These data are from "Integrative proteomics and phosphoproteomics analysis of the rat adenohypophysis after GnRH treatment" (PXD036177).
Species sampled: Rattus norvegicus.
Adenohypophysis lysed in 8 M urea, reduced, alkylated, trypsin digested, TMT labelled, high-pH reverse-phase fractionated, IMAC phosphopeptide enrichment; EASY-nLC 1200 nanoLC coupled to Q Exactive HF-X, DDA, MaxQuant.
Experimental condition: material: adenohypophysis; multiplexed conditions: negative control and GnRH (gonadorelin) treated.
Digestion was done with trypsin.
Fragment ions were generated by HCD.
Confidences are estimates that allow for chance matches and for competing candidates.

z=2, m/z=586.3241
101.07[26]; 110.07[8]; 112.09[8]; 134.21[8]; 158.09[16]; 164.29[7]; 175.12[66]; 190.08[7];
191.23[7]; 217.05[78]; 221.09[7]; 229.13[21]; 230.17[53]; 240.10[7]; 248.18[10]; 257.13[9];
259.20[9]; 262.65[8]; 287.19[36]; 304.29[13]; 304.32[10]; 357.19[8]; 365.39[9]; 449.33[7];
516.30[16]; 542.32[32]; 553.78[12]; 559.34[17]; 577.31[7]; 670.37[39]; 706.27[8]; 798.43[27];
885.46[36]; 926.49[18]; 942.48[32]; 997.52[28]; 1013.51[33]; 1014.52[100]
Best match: (tmt)-GPSAQQQAR [99%]
Calculated monoisotopic mass: 1170.6308 Da; Mass error: +2.4 ppm; Explained intensity: 48%; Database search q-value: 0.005; Protein: Chromogranin-A (Chga, P10354); Protein positions: 218-226; Measured neutral mass: 1170.634 Da; Order not fixed by the main ion series: P2-A4
Peaks accounted for: {"y1": 175.12, "y8": 885.46, "b1": 287.19, "b4": 542.32, "b5": 670.37, "b6": 798.43, "b7": 926.49, "y1-NH3": 158.09, "y2-NH3": 229.13, "y3-NH3": 357.19, "a1": 259.20, "int QQ": 257.13, "imm. Q": 101.07, "imm. R-NH3": 112.09, "intact tag": 230.17}